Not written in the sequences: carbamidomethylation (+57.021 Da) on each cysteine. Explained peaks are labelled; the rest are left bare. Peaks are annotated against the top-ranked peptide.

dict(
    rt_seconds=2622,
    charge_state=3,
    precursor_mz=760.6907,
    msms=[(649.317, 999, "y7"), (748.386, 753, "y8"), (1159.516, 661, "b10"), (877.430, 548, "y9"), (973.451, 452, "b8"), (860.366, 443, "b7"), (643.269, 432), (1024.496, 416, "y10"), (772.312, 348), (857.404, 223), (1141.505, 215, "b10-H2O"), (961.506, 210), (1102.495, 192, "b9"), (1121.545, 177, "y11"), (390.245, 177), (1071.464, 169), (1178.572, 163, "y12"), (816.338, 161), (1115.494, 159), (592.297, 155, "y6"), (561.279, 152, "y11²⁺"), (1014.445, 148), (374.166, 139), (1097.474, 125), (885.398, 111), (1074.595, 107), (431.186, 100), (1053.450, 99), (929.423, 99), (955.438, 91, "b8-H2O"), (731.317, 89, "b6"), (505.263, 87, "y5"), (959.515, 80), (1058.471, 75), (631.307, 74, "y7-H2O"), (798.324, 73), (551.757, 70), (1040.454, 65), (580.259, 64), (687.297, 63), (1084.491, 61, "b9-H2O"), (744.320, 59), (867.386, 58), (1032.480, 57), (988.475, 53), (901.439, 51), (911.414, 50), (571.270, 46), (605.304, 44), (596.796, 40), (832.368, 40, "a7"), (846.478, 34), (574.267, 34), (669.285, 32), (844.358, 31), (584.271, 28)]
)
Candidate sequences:
  LTYTLDEIEGPFEVGSDGSVK, carrying an aluminium ion in place of three protons (+23.958 Da) at an undetermined site	90%

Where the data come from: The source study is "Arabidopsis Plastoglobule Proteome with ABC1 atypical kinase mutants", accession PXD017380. Biological source: Arabidopsis thaliana. Recorded for this sample: strain: Col-0; time: 2.5 weeks growth; medium: soil, 16 hour photoperiod. Digestion enzyme: trypsin. The mass spectrometer used for acquisition was Q Exactive.